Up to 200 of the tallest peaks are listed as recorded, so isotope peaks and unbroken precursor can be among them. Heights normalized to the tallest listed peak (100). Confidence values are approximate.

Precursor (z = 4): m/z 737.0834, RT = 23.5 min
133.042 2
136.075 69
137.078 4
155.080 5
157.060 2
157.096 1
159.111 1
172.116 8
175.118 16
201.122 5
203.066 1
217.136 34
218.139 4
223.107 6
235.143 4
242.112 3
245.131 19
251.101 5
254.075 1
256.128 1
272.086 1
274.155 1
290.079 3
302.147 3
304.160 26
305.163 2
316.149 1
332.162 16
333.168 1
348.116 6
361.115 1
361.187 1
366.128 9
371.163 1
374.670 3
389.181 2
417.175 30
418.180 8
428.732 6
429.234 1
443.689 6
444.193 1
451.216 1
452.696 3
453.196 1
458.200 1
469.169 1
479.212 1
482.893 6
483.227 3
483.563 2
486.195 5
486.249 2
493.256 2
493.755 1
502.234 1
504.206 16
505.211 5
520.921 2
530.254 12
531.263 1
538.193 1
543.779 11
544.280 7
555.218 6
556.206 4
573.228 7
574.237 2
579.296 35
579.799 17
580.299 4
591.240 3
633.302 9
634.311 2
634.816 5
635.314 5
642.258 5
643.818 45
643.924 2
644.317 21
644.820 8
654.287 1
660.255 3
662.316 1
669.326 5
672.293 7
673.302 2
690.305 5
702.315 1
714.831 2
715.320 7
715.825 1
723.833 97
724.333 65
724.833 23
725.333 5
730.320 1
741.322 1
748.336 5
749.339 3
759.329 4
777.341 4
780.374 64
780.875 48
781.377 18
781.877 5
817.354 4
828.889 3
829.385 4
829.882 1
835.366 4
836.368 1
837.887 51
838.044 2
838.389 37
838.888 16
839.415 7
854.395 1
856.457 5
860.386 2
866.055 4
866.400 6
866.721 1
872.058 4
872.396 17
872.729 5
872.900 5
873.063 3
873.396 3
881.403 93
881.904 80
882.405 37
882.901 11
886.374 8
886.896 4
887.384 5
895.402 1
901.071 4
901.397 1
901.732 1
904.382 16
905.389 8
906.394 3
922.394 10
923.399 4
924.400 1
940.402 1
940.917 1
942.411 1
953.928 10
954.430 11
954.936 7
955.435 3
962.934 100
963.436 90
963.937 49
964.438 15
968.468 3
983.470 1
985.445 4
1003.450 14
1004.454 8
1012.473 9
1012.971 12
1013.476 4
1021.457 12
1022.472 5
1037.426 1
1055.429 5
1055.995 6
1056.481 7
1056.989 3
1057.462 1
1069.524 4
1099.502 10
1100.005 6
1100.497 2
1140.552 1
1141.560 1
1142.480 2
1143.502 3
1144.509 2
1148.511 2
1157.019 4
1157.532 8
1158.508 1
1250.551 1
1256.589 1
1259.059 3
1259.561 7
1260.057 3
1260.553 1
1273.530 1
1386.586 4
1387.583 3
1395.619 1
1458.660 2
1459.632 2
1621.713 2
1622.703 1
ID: MLSPGFDSSVYSDLC[Carbamidomethyl]EATEAVRPEER [firm]
Modifications: carbamidomethylation on C15
Theoretical neutral mass: 2944.3219 Da
Explained intensity: 88%
Cleavages seen: 20 of 25
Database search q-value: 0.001
Source protein: ADAMTS-like protein 2 (Adamtsl2, Q7TSK7)
Species: Mus musculus
Precursor neutral mass: 2944.304 Da
Peaks accounted for:
y16^2	962.934
y12^2	723.833
y15^2	881.403
y16^2 iso1	963.436
y15^2 iso1	881.904
immonium Y	136.075
y12^2 iso1	724.333
y13^2	780.374
y14^2	837.887
y16^2 iso2	963.937
y13^2 iso1	780.875
y11^2	643.818
y14^2 iso1	838.389
y15^2 iso2	882.405
y10^2	579.296
a2	217.136
internal-PGFD	417.175
y2	304.160
y12^2 iso2	724.833
y11^2 iso1	644.317
b2	245.131
y13^2 iso2	781.377
y10^2 iso1	579.799
y15-18^2	872.396
internal-PGFDS	504.206
b3	332.162
y1	175.118
y14^2 iso2	838.888
b9-18	904.382
y16^2 iso3	964.438
b10-18	1003.450
b10	1021.457
y4	530.254
y17^2 iso1	1012.971
y9^2	543.779
y16-18^2 iso1	954.430
y15^2 iso3	882.901
b9	922.394
y19^2	1099.502
y16-18^2	953.928
y17^2	1012.473
b6	633.302
internal-YSD	366.128
b9-18 iso1	905.389
y11^2 iso2	644.820
internal-PGFD iso1	418.180
b10-18 iso1	1004.454
y16-18^2 iso2	954.936
y22^2 iso1	1259.561
y12-17^2	715.320
y9^2 iso1	544.280
y12^3	482.893
y7^2	428.732
y19^2 iso1	1100.005
internal-YS-28	223.107
internal-YSD-18	348.116
internal-LS	201.122
y15-18^2 iso1	872.900
y12^2 iso3	725.333
y13^2 iso3	781.877
y11-18^2 iso1	635.314
internal-YS	251.101
internal-PG	155.080
y5-17	669.326
internal-PGFDS iso1	505.211
y11-18^2	634.816
b7	748.336
y7	856.457
y10^2 iso2	580.299
a2 iso1	218.139
immonium Y iso1	137.078
b9 iso1	923.399
y23^3	872.058
b8	835.366
y20^2	1157.019
b13	1386.586
y17^2 iso2	1013.476
y24^3	901.071
y14-18^2 iso1	829.385
y9-17	1069.524
b8-18	817.354
internal-SPG	242.112
b7 iso1	749.339
y12^3 iso1	483.227
y22^2 iso2	1260.057
b9-18 iso2	906.394
y8-17	968.468
internal-PGF	302.147
internal-C[Carbamidomethyl]E	290.079
b13 iso1	1387.583
y15-18^2 iso2	873.396
y14-18^2	828.889
y16-18^2 iso3	955.435
internal-PGFDSS	591.240
y22^2	1259.059
y2 iso1	305.163
y19^2 iso2	1100.497
y12-18^2	714.831
y8^2	493.256
y12^3 iso2	483.563
immonium C(cam)	133.042
b6 iso1	634.311
internal-SPGF	389.181
b9 iso2	924.400
b3 iso1	333.168
y12-17^2 iso1	715.825
y22-17^2	1250.551
internal-SDL	316.149
internal-C[Carbamidomethyl]EA	361.115
internal-DS	203.066
y22^2 iso3	1260.553
y10-17 iso1	1141.560
y8^2 iso1	493.755
y10-17	1140.552
y24^3 iso2	901.732
y7^2 iso1	429.234
internal-YSDL	479.212
y24^3 iso1	901.397
y14-18^2 iso2	829.882
b7-18	730.320
b8 iso1	836.368

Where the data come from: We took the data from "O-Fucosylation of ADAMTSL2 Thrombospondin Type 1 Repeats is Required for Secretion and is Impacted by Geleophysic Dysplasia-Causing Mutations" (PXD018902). Sample from Mus musculus. Protease for the digest: trypsin. MS instrument: Q Exactive | fragmentation: HCD.